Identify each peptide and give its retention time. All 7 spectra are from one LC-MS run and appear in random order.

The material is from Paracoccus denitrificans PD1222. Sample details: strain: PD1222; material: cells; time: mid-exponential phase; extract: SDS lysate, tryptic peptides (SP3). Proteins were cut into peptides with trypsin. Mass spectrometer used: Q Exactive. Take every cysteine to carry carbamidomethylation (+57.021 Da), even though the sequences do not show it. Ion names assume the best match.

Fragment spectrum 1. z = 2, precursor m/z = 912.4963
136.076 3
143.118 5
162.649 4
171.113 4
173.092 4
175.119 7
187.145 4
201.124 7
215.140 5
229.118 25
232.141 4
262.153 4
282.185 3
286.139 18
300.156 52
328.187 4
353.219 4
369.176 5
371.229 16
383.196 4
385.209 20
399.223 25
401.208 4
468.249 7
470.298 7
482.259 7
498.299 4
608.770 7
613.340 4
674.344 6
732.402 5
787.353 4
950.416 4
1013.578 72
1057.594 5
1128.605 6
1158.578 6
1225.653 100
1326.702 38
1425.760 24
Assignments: int AV-28 = 143.118; int AV = 171.113; y1 = 175.119; int IT-28 = 187.145; a2 = 201.124; int IT = 215.140; b2 = 229.118; y2 = 262.153; int DAV = 286.139; b3 = 300.156; a4 = 371.229; int DAVV = 385.209; b4 = 399.223; a5 = 470.298; b5 = 498.299; y11^2+ = 613.340; y6 = 732.402; y9 = 1013.578; y10 = 1128.605; y11 = 1225.653; y12 = 1326.702; y13 = 1425.760
Candidates:
- IDAVVTPDPAITQLQSR (confidence 99%)
Recorded at 73.7 min

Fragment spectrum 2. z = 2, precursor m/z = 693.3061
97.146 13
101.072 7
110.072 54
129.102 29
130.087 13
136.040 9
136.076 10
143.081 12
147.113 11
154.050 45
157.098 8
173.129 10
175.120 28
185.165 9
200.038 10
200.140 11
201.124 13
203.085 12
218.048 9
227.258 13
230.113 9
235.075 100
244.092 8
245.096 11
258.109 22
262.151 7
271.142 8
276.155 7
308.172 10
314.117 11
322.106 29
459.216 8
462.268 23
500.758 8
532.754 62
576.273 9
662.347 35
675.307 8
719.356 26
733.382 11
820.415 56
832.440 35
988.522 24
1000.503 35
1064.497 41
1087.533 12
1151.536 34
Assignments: int TV-28 = 173.129; y1 = 175.120; int TV = 201.124; b2 = 235.075; int PM[Oxidation] = 245.096; b3-64 = 258.109; y2 = 262.151; b3 = 322.106; y4 = 462.268; y10-64^2+ = 500.758; y10^2+ = 532.754; y11^2+ = 576.273; y6 = 662.347; y7 = 733.382; y8 = 820.415; y10-64 = 1000.503; y10 = 1064.497; y11-64 = 1087.533; y11 = 1151.536
Candidates:
- SM[Oxidation]SPM[Oxidation]SAEATVSR (confidence 99%)
Recorded at 37.7 min

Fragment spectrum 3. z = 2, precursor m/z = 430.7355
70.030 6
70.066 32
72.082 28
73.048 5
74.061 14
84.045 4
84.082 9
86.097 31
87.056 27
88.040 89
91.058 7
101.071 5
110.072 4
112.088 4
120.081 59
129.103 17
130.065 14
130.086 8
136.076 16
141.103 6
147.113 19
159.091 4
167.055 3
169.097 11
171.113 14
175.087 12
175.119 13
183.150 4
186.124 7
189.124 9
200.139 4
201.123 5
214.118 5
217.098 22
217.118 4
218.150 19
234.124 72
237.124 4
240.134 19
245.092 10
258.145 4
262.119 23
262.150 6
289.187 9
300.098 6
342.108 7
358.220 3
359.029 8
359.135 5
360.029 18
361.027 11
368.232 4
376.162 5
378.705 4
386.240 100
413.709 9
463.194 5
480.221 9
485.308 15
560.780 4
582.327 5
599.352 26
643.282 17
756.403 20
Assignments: Imm-P = 70.066; Imm-V = 72.082; Imm-K-17 = 84.082; a1 = 87.056; Imm-F = 120.081; y1-18 = 129.103; y1-17 = 130.086; int PA-28 = 141.103; y1 = 147.113; int PA = 169.097; int NV-28 = 186.124; y2-18 = 200.139; y2-17 = 201.123; int NV = 214.118; y2 = 218.150; a2 = 234.124; int PAA = 240.134; b2-17 = 245.092; b2 = 262.119; y3 = 289.187; b3-17 = 359.135; y4-18 = 368.232; b3 = 376.162; y4 = 386.240; y5 = 485.308; y6-17 = 582.327; y6 = 599.352
Candidates:
- NFNVPAAK (confidence 99%)
Recorded at 29.0 min

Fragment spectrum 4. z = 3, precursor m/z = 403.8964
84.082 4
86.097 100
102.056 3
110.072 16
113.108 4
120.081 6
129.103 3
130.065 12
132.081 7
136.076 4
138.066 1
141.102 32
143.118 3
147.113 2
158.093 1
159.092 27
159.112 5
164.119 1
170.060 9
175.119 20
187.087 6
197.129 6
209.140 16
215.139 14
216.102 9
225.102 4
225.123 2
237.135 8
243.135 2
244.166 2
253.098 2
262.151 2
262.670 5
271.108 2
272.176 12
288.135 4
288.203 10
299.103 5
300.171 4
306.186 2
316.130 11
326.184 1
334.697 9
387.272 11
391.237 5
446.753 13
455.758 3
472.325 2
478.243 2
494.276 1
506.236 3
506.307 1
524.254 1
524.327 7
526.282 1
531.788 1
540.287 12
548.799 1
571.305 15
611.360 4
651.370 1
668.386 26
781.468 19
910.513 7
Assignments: Imm-L/I = 86.097; Imm-E = 102.056; Imm-H = 110.072; y1-17 = 158.093; Imm-W = 159.092; y1 = 175.119; int HV-28 = 209.140; int EL-28 = 215.139; int EL-18 = 225.123; int HV = 237.135; int EL = 243.135; y4^2+ = 262.670; a2 = 272.176; int WE-28 = 288.135; y2 = 288.203; b2 = 300.171; y5^2+ = 306.186; int WE = 316.130; y6-17^2+ = 326.184; y6^2+ = 334.697; y3 = 387.272; y7^2+ = 391.237; y8-18^2+ = 446.753; y8^2+ = 455.758; y4 = 524.327; y9-17^2+ = 540.287; y9^2+ = 548.799; y5 = 611.360; y6 = 668.386; y7 = 781.468; y8 = 910.513
Candidates:
- IWELGSHVIR (confidence 99%)
Recorded at 59.4 min

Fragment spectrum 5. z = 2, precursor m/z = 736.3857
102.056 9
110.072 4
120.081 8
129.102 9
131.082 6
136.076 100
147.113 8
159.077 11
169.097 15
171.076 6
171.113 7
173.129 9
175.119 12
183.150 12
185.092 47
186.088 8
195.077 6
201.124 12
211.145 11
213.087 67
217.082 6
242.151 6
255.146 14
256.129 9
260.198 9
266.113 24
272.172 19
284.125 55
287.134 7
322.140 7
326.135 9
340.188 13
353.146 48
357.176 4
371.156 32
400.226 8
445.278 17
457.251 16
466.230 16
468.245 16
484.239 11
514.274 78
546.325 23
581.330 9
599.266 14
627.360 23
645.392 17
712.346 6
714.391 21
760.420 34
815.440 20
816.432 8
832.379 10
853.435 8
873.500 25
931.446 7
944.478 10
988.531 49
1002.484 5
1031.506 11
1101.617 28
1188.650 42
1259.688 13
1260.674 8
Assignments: y1-18 = 129.102; int AS-28 = 131.082; y1 = 147.113; int AS = 159.077; int PA = 169.097; int SL-28 = 173.129; a2 = 185.092; int GQ = 186.088; b2-18 = 195.077; int SL = 201.124; b2 = 213.087; int QI = 242.151; a3 = 256.129; y2 = 260.198; b3-18 = 266.113; b3 = 284.125; int TGQ = 287.134; b4-18 = 353.146; b4 = 371.156; y4 = 445.278; b5-18 = 466.230; b5 = 484.239; y5 = 546.325; b6 = 599.266; y6 = 645.392; b7 = 712.346; y7 = 760.420; y8 = 873.500; y9 = 988.531; y10 = 1101.617; y11 = 1188.650; y12 = 1259.688
Candidates:
- DPASLDIDVTGQIK (confidence 99%)
Recorded at 72.9 min

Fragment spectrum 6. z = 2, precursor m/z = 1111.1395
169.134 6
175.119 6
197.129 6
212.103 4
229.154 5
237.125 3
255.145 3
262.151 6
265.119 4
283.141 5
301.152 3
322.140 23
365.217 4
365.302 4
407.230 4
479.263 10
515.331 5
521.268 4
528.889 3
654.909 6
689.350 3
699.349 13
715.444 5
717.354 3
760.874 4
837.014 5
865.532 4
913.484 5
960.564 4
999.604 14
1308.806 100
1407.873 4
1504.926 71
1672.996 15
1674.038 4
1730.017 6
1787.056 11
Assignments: int PV-28 = 169.134; y1 = 175.119; int PV = 197.129; int GGP = 212.103; a2 = 237.125; b2 = 265.119; int GGPA = 283.141; b3 = 322.140; int PAPV = 365.217; y4 = 515.331; y12^2+ = 654.909; b8-18 = 699.349; y6 = 715.444; b8 = 717.354; y16^2+ = 837.014; y17^2+ = 865.532; b10 = 913.484; y9 = 999.604; y12 = 1308.806; y13 = 1407.873; y14 = 1504.926; y16 = 1672.996; y17 = 1730.017; y18 = 1787.056
Candidates:
- TYGIGGPAPVPVLNGLSLQIVR (confidence 99%)
Recorded at 124.4 min

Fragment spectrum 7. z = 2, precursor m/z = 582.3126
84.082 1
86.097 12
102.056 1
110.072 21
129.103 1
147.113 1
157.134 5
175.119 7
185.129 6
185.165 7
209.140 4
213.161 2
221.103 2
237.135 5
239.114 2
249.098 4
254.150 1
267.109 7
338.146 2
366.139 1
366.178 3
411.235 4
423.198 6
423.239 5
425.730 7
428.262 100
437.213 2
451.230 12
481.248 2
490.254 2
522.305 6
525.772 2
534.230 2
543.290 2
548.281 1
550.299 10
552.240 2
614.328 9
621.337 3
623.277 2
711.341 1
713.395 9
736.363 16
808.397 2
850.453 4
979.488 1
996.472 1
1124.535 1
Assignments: Imm-L/I = 86.097; Imm-E = 102.056; Imm-H = 110.072; a2 = 157.134; y1 = 175.119; b2 = 185.129; int HV-28 = 209.140; int HV = 237.135; int EH-28 = 239.114; int EH-18 = 249.098; int PGV = 254.150; int EH = 267.109; int AEH = 338.146; int EHV = 366.178; y4-17 = 411.235; int HVAD = 423.198; a4 = 423.239; y8^2+ = 425.730; y4 = 428.262; int AEHV = 437.213; b4 = 451.230; y9-18^2+ = 481.248; y9^2+ = 490.254; a5 = 522.305; y10^2+ = 525.772; y5 = 543.290; b5 = 550.299; y6 = 614.328; b6 = 621.337; y7 = 713.395; b7 = 736.363; y8 = 850.453; y9 = 979.488
Candidates:
- LAEHVADPGVR (confidence 99%)
Recorded at 19.9 min